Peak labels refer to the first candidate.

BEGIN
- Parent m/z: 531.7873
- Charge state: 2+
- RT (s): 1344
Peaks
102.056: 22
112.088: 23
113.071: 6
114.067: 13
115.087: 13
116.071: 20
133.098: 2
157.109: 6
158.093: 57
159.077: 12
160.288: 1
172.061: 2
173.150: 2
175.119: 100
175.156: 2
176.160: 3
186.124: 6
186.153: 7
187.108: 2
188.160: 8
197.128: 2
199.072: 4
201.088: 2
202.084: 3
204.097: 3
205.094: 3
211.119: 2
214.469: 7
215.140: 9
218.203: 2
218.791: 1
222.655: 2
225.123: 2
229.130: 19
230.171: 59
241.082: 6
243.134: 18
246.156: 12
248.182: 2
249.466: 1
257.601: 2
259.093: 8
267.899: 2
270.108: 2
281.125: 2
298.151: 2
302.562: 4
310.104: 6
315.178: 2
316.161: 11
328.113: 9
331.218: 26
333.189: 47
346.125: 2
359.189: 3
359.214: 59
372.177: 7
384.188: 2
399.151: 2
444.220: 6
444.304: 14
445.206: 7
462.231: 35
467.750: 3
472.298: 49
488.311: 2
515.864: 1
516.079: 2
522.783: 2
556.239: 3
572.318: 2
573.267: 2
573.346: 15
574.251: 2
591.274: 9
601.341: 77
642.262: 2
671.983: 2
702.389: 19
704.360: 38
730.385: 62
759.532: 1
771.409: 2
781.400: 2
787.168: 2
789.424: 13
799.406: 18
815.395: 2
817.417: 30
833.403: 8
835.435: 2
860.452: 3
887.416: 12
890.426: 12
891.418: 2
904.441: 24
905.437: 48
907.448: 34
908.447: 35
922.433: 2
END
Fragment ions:
175.119 → y1
246.156 → y2
333.189 → y3
462.231 → y4
591.274 → y5
704.360 → y6
359.214 → b1
472.298 → b2
601.341 → b3
730.385 → b4
817.417 → b5
157.109 → y1-H2O
158.093 → y1-NH3
229.130 → y2-NH3
315.178 → y3-H2O
316.161 → y3-NH3
444.220 → y4-H2O
445.206 → y4-NH3
573.267 → y5-H2O
574.251 → y5-NH3
799.406 → b5-H2O
331.218 → a1
444.304 → a2
573.346 → a3
702.389 → a4
789.424 → a5
522.783 → parent-H2O^2
159.077 → internal SA
215.140 → internal IE-CO
225.123 → internal IE-H2O
241.082 → internal EE-H2O
243.134 → internal IE
259.093 → internal EE
328.113 → internal EES-H2O
346.125 → internal EES
372.177 → internal IEE
102.056 → imm(E)
112.088 → imm(R-NH3)
230.171 → whole tag
Match: [TMT6plex]-EIEESAR (prob. 99%)
Molecular formula: C41[13C]4H76N11[15N]O17; Precursor error: +4.2 ppm; Matched intensity: 72%; Bond coverage: 6 of 6; From protein: Titin (Ttn, A2ASS6); Protein positions: 25454-25460; Species: Mus musculus; Neutral mass: 1061.560 Da

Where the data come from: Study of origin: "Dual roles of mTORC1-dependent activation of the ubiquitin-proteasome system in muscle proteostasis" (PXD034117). Derived from Mus musculus. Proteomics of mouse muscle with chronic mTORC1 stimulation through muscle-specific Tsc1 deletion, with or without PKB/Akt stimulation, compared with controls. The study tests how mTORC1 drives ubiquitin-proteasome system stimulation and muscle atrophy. Sample conditions: material: skeletal muscle. The proteins underwent trypsin digestion. Spectrometer: Q Exactive HF.